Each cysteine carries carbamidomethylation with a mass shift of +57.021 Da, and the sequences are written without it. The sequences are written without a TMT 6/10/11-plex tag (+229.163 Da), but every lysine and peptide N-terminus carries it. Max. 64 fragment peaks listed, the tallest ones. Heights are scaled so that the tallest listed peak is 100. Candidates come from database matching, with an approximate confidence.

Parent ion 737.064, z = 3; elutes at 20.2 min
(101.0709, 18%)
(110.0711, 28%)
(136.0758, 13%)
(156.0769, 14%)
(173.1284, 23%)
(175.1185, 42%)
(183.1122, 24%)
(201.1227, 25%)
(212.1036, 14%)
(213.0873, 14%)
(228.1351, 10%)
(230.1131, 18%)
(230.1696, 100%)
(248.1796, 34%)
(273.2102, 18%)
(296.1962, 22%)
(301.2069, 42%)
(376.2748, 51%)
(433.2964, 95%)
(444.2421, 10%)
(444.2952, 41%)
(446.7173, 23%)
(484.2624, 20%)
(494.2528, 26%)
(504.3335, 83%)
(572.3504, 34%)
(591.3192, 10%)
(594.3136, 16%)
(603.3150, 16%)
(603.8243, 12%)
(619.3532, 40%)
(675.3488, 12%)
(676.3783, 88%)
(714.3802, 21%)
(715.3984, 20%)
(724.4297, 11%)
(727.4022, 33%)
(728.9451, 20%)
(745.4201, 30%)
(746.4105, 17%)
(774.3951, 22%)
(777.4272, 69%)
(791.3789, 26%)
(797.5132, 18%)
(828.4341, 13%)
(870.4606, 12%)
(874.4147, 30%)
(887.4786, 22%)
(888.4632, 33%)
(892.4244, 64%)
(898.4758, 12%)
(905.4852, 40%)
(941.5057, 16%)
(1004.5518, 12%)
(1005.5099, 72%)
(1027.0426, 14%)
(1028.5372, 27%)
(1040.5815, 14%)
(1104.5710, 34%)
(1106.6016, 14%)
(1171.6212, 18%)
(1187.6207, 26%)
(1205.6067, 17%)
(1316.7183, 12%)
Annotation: y1+ +K 376.27, y2+ +G 433.30, y3+ +A 504.33, y4+ +D 619.35, y5+ +G 676.38, y6+ +T 777.43, y7+ +Q 905.49, y8+ +V 1004.55, b5+ 791.38, b6+ +T 892.42, b7+ +L 1005.51, b8+ +V 1104.57, y7-H2O+ 887.48, y7-NH3+ 888.46, y7-H2O++ 444.24, b6-H2O+ 874.41, b7-CH4SO+ 941.51, b8-CH4SO+ 1040.58, b9-H2O+ 1187.62, int. VT-CO 173.13, int. VT-H2O 183.11, int. VT 201.12, int. QT-H2O 212.10, int. VQ 228.14, int. QT 230.11, immonium Q 101.07, cleaved tag 230.17
Best match: EM[+15.9949]LGN[+0.9840]TLVTVQTGDAGK (0.95)
Chemical formula: C88[13C]8H163N21[15N]2O33S
Intensity explained: 58%
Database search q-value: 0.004
Protein: Succinate--CoA ligase [ADP-forming] subunit beta (sucC, A0A5P6NEW7)
Protein positions: 104-120
Taxon: Qipengyuania flava
Precursor neutral mass: 2208.170 Da
Residues whose order the peaks leave open: E1-N5

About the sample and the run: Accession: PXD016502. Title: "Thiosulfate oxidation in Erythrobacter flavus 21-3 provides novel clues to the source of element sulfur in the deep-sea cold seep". The biological source of the sample is Qipengyuania flava. The study asks how the cold-seep bacterium Erythrobacter flavus 21-3, which lacks the Sox complex, oxidises thiosulfate and makes zero-valent sulfur. TMT proteomics compared cells grown in 2216E medium with or without 40 mM thiosulfate, harvested at 18 h and 36 h, in three biological replicates. Candidate genes were then tested with knockout mutants. Recorded for this sample: strain: 21-3; genome: CP032228; material: cells; genotype: wild type; medium: 2216E marine broth in artificial seawater. Enzyme used for proteolysis: trypsin. Fragment spectra were generated by HCD and measured on Q Exactive Plus.